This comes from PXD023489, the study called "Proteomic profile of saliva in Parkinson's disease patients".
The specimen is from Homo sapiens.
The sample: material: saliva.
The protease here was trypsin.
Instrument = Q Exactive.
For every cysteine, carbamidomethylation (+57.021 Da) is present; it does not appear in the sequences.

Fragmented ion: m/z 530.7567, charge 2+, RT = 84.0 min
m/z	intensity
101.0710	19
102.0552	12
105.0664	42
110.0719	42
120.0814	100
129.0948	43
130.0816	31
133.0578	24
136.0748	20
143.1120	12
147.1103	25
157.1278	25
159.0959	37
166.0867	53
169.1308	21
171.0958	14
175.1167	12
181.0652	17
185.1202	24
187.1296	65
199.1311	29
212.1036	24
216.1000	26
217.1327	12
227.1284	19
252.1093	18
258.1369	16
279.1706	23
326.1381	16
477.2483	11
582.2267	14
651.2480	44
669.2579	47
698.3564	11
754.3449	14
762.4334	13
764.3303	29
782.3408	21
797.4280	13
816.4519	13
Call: HNESNSILF
Conf.: 99%
Theoretical neutral mass: 1059.4985 Da
Precursor mass error: +0.3 ppm
Share of listed intensity explained: 40%
Source protein: Serpin B13 (SERPINB13, Q9UIV8)
Taxon: Homo sapiens
Termini: one end was not made by the enzyme
Order not fixed by the main ion series: H1-N2, E3-N5
Interpreted peaks: 102.0552 is Imm-E | 110.0719 is Imm-H | 120.0814 is Imm-F | 166.0867 is y1 | 252.1093 is b2 | 279.1706 is y2 | 582.2267 is b5 | 651.2480 is b6-H2O | 669.2579 is b6 | 754.3449 is a7 | 764.3303 is b7-H2O | 782.3408 is b7